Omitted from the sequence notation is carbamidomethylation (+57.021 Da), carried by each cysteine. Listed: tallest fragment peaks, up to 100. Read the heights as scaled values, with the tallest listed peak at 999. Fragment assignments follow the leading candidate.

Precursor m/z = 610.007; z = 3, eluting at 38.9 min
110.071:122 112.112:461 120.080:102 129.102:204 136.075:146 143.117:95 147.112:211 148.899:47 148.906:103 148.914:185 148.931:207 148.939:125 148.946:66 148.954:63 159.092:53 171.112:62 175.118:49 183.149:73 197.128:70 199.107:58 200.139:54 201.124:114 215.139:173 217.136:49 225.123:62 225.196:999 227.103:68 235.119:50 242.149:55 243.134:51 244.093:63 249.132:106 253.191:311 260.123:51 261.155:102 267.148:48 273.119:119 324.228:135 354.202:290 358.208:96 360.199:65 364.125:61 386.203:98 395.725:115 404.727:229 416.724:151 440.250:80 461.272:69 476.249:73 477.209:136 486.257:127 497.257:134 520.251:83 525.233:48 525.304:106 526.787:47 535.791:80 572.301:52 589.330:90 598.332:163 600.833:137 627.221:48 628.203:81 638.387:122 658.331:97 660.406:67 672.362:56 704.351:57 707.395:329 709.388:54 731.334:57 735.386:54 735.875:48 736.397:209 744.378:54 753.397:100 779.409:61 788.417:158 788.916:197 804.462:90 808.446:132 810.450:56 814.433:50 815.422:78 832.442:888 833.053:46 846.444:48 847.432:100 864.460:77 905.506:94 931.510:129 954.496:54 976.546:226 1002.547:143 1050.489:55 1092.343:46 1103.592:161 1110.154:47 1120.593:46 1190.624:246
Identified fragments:
147.11,y1
261.16,y2
461.27,y4
598.33,y5
735.39,y6
832.44,y7
416.72,y7 2+
931.51,y8
1002.55,y9
1103.59,y10
1190.62,y11
788.42,y15 2+
253.19,b2
324.23,b3
525.30,b5
638.39,b6
129.10,y1-H2O
814.43,y7-H2O
815.42,y7-NH3
744.38,y14-NH3 2+
779.41,y15-H2O 2+
112.11,a1
225.20,a2
143.12,int(AV-CO)
171.11,int(AV)
197.13,int(VP)
201.12,int(LS)
235.12,int(PH)
260.12,int(STA)
273.12,int(ASN)
386.20,int(IASN)
110.07,immonium H
788.92,y15 2+ iso1
Possible identities:
* [Delta:H(2)C(2)]-IIASNLSTAVPHHSLNK, high
Modified residues: an acetaldehyde adduct on the N-terminus
Matched intensity: 49%
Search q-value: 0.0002
Measured neutral mass: 1826.999 Da
Order not fixed by the main ion series: I1-I2, S4-N5, S14-L15

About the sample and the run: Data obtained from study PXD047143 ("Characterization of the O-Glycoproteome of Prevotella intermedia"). The sample is from Prevotella intermedia ATCC 25611 = DSM 20706. Conditions of this sample: strain: ATCC 25611. Proteins were cut into peptides with trypsin. What were the spectra measured on? Orbitrap Fusion Lumos.